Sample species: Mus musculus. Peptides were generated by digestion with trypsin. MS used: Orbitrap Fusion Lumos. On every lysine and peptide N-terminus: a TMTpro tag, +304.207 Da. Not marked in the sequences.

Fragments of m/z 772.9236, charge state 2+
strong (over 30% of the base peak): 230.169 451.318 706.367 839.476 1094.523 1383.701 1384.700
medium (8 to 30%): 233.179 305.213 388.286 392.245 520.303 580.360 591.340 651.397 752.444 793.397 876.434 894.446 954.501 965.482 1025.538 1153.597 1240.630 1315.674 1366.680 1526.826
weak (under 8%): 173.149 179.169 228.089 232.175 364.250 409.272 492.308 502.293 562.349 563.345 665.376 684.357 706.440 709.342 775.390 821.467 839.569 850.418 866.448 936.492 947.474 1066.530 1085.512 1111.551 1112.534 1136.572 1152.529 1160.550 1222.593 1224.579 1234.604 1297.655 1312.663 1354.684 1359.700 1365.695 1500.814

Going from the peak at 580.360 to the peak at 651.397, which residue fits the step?
They sit 71.037 apart, and that matches alanine (A) (residue mass 71.037).

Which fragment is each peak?
305.213: cleaved tag | 364.250: a1 | 392.245: b1 | 451.318: y1 | 492.308: a2 | 502.293: b2-18 | 520.303: b2 | 562.349: y2-18 | 563.345: a3 | 580.360: y2 | 591.340: b3 | 651.397: y3 | 706.367: b4 | 752.444: y4 | 775.390: b5-18 | 793.397: b5 | 821.467: y5-18 | 839.476: y5 | 866.448: a6 | 876.434: b6-18 | 894.446: b6 | 936.492: y6-18 | 947.474: b7-18 | 954.501: y6 | 965.482: b7 | 1025.538: y7 | 1066.530: a8 | 1094.523: b8 | 1136.572: y8-17 | 1153.597: y8

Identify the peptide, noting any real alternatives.
SQADSTAEK 0.99

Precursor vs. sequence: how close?
With a calculated m/z of 772.9242, the error comes to -0.8 ppm.

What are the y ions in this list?
y1, y2, y3, y4, y5, y6, y7 and y8.

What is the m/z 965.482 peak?
m/z 965.482 is b7: the first 7 residues (SQADSTA), charge 1+.